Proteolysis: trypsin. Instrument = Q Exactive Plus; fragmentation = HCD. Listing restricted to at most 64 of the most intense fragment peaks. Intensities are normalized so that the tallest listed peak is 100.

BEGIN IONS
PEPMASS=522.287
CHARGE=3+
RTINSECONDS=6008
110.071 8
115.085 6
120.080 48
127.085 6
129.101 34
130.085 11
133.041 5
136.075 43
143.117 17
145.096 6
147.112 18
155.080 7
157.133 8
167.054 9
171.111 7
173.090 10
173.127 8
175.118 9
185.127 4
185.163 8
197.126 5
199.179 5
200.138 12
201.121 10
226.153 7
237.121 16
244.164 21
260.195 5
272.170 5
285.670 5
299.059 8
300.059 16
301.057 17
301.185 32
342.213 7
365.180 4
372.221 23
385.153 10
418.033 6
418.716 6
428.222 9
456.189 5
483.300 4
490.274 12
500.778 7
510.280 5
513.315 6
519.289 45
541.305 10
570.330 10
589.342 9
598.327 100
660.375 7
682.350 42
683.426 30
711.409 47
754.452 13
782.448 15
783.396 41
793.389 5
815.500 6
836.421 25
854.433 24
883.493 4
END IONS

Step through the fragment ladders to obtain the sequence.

The precursor is at m/z 522.287, its charge is 3+, and its neutral mass is 1563.839 Da.

Reading from the C-terminal end, the y series starts at water plus a proton (19.018):
y1 147.112: +128.094 = K
y2 244.164: +97.052 = P
y3 301.185: +57.021 = G
y4 372.221: +71.036 = A
y5 519.289: +147.068 = F
y6 682.350: +163.061 = Y
y7 783.396: +101.046 = T
y8 854.433: +71.037 = A
Intact peptide (MH+) less the final y ion: 710.41 = a stretch of undetermined residues

b series, reading in from the N-terminus, initial value a proton (1.007):
b ion 428.222: +427.215 = a stretch of undetermined residues
b ion 541.305: +113.083 = L/I
b ion 598.327: +57.022 = G
b ion 711.409: +113.082 = L/I
b ion 782.448: +71.039 = A
b ion 883.493: +101.045 = T

Combined: (427.215 Da)LGLATYFAGPK. These steps give only the mass of each gap. Any L could be I.

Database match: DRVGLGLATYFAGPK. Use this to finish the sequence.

DRVG weighs 427.218, for the gap of 427.215.
The whole peptide comes to 1563.841 Da, against 1563.839 measured.

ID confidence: 0.99
Fragment ions:
immonium F: 120.080
GP-28 internal: 127.085
y1-18: 129.101
y1-17: 130.085
immonium Y: 136.075
GL-28 internal: 143.117
AT-28 internal: 145.096
y1: 147.112
GP internal: 155.080
LA-28 internal: 157.133
GL internal: 171.111
AT internal: 173.090
LA internal: 185.127
y2-18: 226.153
y2: 244.164
y3: 301.185
y4: 372.221
y8-18^2: 418.716
b4: 428.222
y5: 519.289
b5: 541.305
a6: 570.330
b6: 598.327
y6: 682.350
b7: 711.409
a8: 754.452
b8: 782.448
y7: 783.396
y8-18: 836.421
y8: 854.433
b9: 883.493